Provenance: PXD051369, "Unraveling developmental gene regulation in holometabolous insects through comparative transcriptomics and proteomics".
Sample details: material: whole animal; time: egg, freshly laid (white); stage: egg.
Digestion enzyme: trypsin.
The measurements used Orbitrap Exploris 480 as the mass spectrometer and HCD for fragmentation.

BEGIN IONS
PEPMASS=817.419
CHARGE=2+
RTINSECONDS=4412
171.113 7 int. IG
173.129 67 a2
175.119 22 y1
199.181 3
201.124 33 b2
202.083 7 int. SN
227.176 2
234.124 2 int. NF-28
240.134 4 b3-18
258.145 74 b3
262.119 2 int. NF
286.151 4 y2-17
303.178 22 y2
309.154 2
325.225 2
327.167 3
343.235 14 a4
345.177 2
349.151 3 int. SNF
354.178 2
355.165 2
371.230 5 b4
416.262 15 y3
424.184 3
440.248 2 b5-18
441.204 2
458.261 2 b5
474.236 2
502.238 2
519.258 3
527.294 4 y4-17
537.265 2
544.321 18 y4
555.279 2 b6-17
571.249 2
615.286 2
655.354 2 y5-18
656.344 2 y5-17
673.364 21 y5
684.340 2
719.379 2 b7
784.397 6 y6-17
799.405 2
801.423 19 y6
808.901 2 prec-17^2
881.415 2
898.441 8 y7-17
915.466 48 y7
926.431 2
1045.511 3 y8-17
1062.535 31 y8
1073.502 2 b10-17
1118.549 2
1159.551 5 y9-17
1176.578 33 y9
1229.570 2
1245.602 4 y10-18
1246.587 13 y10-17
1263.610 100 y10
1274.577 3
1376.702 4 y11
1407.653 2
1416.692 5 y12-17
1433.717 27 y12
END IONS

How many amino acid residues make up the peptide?
Residue count: 14.

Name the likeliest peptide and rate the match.
#1 SIGISNFNQEQIQR: almost certain, 99%

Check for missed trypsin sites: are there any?
No site was missed.

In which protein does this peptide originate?
Aldo-keto reductase (ald1, H9IVS0), residues 182 to 195 (shared; other genes: 1).

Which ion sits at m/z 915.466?
m/z 915.466 is due to y7, that is, the last 7 residues (NQEQIQR), charge 1+.